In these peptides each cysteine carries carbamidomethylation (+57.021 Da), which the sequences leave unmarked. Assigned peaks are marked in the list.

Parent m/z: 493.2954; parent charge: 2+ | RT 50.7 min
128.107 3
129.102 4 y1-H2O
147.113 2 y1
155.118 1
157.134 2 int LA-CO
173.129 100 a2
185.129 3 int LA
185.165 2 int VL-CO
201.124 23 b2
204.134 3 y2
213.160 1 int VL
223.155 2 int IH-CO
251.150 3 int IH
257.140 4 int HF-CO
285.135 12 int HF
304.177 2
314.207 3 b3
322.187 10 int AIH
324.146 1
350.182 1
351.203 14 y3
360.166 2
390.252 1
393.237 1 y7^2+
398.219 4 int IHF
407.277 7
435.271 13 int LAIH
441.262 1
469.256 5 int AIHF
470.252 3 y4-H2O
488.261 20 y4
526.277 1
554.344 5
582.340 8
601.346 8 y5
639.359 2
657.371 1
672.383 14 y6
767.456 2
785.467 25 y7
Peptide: TVLAIHFGK
Probability: 99%
Alternatives: nothing close
Elemental formula: C47H76N12O11; Error: +0.6 ppm; Intensity explained: 88%

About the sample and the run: This sample is of Homo sapiens origin. Fragmentation was done with HCD.